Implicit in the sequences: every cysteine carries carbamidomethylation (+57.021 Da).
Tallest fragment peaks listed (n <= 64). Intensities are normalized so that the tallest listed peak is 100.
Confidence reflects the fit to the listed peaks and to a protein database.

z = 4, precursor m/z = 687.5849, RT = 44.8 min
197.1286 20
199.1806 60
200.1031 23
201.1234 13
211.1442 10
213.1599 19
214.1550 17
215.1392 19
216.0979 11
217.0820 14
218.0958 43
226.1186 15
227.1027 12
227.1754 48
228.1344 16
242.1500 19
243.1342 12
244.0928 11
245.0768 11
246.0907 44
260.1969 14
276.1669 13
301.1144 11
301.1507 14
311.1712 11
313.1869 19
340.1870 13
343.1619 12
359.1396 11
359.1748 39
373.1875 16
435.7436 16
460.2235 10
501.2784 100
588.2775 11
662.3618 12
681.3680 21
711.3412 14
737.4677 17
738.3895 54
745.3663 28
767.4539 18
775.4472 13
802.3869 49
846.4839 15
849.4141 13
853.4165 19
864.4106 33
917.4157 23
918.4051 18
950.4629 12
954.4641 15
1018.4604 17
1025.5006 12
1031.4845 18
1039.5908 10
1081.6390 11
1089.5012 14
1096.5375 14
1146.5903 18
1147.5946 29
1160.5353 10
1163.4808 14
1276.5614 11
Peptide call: NMITGAAQM[Oxidation]DGGILVVAATDGPM[Oxidation]PQTR
Assignment confidence: 0.99
Explained intensity: 51%; Bond coverage: 14 of 26; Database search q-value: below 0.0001; Protein match: Elongation factor Tu (tuf, B6ENS0); Taxon: Aliivibrio salmonicida
What each peak is:
501.2784,y4
738.3895,y7-CH4SO
802.3869,y7
246.0907,b2
218.0958,a2
359.1748,b3
745.3663,y6
200.1031,int. GAA
917.4157,y8
681.3680,y6-CH4SO
242.1500,int. VAA
853.4165,y8-CH4SO
1018.4604,y9
373.1875,y6++
228.1344,int. GGI
954.4641,y9-CH4SO
1096.5375,y11-CH4SO
301.1507,int. TGAA
1163.4808,b12
1089.5012,y10
276.1669,y2
1025.5006,y10-CH4SO
343.1619,int. DGGI
588.2775,b6
1276.5614,b13
1160.5353,y11
460.2235,b4
Probable second peptide in the scan: ILNDAALTLSWR (2+, m/z 686.89): b2 227.1754, y5 662.3618, y6 775.4472, y7 846.4839, y10 1146.5903

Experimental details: The sample comes from Aliivibrio salmonicida LFI1238. Sample details: strain: LFI1238; medium: minimal medium with 1% beta-chitin as sole carbon source; time: mid-exponential phase. Proteolysis was carried out with trypsin. Mass spectrometer: Q Exactive. Fragmentation method: HCD.